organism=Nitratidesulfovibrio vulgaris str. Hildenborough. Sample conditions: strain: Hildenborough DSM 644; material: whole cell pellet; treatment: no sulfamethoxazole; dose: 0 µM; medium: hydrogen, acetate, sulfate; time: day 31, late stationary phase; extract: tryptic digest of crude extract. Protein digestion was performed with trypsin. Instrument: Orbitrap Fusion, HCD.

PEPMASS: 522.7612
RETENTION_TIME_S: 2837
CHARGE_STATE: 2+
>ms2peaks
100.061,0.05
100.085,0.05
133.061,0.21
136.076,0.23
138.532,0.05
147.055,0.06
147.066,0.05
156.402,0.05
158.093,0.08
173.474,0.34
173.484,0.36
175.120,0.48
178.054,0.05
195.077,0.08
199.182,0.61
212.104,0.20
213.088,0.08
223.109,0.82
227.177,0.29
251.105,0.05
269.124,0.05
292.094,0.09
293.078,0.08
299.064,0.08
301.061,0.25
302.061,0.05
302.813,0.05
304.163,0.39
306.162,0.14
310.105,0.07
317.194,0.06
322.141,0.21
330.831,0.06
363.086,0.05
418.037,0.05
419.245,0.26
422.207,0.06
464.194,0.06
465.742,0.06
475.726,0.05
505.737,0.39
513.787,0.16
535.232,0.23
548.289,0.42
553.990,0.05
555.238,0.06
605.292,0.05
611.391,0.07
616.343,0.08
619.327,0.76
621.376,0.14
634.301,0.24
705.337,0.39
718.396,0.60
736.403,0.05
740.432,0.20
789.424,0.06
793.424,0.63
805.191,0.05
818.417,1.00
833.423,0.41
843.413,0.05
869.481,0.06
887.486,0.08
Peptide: NPDVAELMR
How sure: almost certain
Modified residues: none; Formula: C43H73N13O15S; Theoretical neutral mass: 1043.5070 Da; Error: +0.8 ppm; Bonds covered: 8 of 8; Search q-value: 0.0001; Protein: Argininosuccinate lyase (argH, Q72D36); Location: 287-295; Order not shown by the fragments: none
Peaks accounted for: 158.093 = y1-NH3 | 175.120 = y1 | 195.077 = b2-NH3 | 212.104 = b2 | 306.162 = y2 | 310.105 = b3-NH3 | 419.245 = y3 | 465.742 = y8^2 | 548.289 = y4 | 619.327 = y5 | 718.396 = y6 | 833.423 = y7
Looks chimeric with: RVLLEEER (2+), giving 304.163 = y2 | 611.391 = b5 | 740.432 = b6 | 869.481 = b7 | 887.486 = y7